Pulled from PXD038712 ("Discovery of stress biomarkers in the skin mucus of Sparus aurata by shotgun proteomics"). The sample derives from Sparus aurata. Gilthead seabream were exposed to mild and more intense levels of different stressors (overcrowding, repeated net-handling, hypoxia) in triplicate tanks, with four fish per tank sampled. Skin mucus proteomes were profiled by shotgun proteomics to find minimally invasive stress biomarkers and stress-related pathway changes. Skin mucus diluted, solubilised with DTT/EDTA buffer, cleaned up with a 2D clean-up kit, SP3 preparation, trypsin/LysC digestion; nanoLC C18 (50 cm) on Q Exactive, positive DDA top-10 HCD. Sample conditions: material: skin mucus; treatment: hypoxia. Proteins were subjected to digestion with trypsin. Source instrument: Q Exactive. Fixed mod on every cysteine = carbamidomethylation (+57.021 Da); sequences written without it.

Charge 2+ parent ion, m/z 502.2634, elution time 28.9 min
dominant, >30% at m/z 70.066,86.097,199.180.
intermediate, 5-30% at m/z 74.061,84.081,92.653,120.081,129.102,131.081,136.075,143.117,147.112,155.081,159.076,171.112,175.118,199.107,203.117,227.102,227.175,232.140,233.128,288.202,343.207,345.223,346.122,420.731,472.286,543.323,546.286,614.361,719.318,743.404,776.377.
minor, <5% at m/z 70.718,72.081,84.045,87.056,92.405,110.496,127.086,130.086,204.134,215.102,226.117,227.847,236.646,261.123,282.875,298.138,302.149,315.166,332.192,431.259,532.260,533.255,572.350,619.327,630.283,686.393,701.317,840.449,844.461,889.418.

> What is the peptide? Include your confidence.
YPEAAPTVR (0.99)

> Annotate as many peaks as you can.
70.066 immonium P, 72.081 immonium V, 74.061 immonium T, 84.045 immonium E-18, 136.075 immonium Y, 175.118 y1, 233.128 a2, 236.646 y4^2, 261.123 b2, 298.138 int(PEA), 420.731 y8^2, 472.286 y4, 543.323 y5, 614.361 y6, 743.404 y7, 840.449 y8

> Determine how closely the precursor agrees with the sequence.
Compared with the calculated m/z (502.2640), the error amounts to -1.2 ppm.

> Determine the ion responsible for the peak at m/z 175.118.
m/z 175.118 = y1; the last residue (R), charge 1+.